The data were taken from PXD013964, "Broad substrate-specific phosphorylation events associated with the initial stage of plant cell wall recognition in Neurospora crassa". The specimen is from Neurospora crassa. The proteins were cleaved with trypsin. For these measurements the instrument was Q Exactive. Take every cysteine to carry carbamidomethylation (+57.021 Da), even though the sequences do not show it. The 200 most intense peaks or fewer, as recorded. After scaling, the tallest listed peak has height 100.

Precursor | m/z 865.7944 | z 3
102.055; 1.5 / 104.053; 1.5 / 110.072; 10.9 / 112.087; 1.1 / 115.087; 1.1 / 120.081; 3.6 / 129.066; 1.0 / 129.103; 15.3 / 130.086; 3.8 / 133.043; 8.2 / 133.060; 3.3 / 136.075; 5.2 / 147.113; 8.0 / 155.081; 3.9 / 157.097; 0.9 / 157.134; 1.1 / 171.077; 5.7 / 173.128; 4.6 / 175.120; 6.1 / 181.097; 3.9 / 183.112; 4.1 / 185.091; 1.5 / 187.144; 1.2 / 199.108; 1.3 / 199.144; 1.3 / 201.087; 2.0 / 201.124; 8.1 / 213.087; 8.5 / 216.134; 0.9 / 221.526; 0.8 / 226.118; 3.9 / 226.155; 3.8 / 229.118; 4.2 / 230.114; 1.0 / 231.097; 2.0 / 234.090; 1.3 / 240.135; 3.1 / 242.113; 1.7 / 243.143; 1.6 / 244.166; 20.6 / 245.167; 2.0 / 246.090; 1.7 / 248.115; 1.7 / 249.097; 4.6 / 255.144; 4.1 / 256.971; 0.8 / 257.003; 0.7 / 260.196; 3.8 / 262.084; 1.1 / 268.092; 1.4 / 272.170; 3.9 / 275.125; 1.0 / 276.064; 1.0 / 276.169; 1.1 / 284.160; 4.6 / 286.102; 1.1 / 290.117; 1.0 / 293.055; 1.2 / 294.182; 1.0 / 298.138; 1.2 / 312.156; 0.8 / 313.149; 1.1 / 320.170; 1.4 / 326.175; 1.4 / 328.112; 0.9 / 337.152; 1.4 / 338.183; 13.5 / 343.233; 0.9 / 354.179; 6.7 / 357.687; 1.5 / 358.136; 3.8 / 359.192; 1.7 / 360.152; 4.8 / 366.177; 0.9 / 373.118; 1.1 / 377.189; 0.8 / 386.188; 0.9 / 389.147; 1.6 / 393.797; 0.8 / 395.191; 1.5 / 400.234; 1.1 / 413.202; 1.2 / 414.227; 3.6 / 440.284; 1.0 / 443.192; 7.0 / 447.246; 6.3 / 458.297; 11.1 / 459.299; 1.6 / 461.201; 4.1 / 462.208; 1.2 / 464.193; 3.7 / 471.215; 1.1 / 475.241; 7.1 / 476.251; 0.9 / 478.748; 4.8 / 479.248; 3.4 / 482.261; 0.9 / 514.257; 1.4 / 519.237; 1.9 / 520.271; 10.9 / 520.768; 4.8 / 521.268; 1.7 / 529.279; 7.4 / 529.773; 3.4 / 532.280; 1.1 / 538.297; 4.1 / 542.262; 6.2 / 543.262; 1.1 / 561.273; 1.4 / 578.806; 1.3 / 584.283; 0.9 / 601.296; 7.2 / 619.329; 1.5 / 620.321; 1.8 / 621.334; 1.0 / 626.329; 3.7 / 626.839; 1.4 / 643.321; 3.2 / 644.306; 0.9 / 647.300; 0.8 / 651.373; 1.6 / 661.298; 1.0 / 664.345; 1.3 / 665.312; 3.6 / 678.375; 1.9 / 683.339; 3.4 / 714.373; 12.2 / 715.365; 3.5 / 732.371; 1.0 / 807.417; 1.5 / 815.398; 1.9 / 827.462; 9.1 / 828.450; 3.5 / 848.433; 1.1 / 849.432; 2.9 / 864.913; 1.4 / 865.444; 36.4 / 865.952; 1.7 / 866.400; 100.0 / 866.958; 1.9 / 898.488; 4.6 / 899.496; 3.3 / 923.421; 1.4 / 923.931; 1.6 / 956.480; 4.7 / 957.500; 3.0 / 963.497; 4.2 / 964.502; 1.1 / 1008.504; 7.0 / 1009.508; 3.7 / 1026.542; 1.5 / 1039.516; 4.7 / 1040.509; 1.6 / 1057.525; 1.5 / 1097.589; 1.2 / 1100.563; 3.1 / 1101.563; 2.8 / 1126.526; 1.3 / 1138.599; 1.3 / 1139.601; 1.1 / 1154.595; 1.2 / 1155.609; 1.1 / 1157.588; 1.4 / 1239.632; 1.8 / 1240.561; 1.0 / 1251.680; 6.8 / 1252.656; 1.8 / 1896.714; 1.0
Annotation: 102.055 (immonium E), 110.072 (immonium H), 129.066 (internal-GA), 129.103 (y1-H2O), 130.086 (y1-NH3), 147.113 (y1), 155.081 (internal-PG), 157.097 (internal-SP-CO), 173.128 (a2), 183.112 (b2-H2O), 185.091 (internal-SP), 201.124 (b2), 213.087 (internal-DP), 226.118 (internal-PGA), 226.155 (y2-H2O), 229.118 (b4-H2O(2+)), 231.097 (internal-ET), 240.135 (internal-PAA), 242.113 (internal-SPG), 244.166 (y2), 245.167 (y2 M+1), 275.125 (internal-HH), 313.149 (internal-SPGA), 320.170 (b3-H2O), 338.183 (b3), 354.179 (internal-PGAQ), 357.687 (b7(2+)), 358.136 (internal-NQD), 359.192 (y3), 414.227 (b8(2+)), 447.246 (a4), 475.241 (b4), 478.748 (b9(2+)), 479.248 (b9(2+) M+1), 482.261 (internal-PAAIE), 520.271 (b10-H2O(2+)), 520.768 (b10-H2O(2+) M+1), 521.268 (b10-H2O(2+) M+2), 529.279 (b10(2+)), 538.297 (internal-PGAQAL), 578.806 (b11(2+)), 601.296 (y5), 620.321 (b12-H2O(2+)), 626.329 (y12(2+)), 643.321 (b6), 714.373 (b7), 827.462 (b8), 849.432 (b17(2+)), 898.488 (y8), 899.496 (y8 M+1), 956.480 (b9), 1026.542 (y9), 1039.516 (b10-H2O), 1057.525 (b10), 1097.589 (y10), 1138.599 (b11-H2O), 1139.601 (b11-H2O M+1), 1154.595 (y11), 1239.632 (b12-H2O), 1251.680 (y12)
Suggested sequence: SLHHPAAIETVTSPGAQALINQDPK (prob. 0.90)
Molecular formula: C113H183N33O37
Theoretical neutral mass: 2594.3453 Da
Error: +6.2 ppm
Share of listed intensity explained: 43%
Backbone bonds with an ion: 18 of 24
Order not shown by the fragments: S1-L2, P5-A6, T12-S13, A18-I20, N21-Q22